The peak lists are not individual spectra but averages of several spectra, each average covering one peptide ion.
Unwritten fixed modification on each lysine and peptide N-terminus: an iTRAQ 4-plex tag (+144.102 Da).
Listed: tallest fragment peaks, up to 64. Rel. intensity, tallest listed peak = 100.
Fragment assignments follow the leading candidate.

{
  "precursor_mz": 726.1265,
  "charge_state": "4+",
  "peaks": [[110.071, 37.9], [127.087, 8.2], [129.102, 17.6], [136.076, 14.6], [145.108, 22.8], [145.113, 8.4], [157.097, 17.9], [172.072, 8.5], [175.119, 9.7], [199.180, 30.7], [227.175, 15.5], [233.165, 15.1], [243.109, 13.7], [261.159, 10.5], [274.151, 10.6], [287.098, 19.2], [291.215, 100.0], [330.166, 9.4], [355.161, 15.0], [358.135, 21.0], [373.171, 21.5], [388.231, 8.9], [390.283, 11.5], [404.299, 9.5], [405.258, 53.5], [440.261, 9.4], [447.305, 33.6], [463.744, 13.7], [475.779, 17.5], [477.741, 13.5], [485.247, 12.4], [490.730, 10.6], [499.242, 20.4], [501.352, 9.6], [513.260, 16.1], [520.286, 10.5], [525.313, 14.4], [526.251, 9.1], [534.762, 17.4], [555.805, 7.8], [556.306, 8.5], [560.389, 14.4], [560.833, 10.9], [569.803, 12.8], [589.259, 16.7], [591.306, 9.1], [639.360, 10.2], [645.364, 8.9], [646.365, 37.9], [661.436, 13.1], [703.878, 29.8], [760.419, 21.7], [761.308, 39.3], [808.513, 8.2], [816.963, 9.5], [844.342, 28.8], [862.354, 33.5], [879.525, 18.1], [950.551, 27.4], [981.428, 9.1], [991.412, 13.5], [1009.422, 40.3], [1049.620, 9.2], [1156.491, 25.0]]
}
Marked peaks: {"tag ion": 145.108, "GN internal": 172.072, "IL-CO internal": 199.180, "IL internal": 227.175, "FI-CO internal": 233.165, "GNA internal": 243.109, "FI internal": 261.159, "b_1": 274.151, "DGN internal": 287.098, "y_1": 291.215, "DGNA internal": 358.135, "y_2-NH3": 388.231, "y_2": 405.258, "y_5++": 440.261, "y_6++": 475.779, "y_3": 520.286, "y_7++": 525.313, "y_8++": 560.833, "b_4": 589.259, "y_10++": 646.365, "y_11++": 703.878, "y_12++": 760.419, "b_6": 761.308, "y_13++": 816.963, "b_7-H2O": 844.342, "b_7": 862.354, "y_6": 950.551, "a_8": 981.428, "b_8-H2O": 991.412, "b_8": 1009.422, "y_7": 1049.620, "b_9": 1156.491}
Sequence: EGEEGDTFFILIDGNAVASKDNK (prob. 99%)
Modified residues: only the fixed ones
Bond coverage: 17 of 22

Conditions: The sample was sourced from Plasmodium falciparum. Fragmentation = HCD.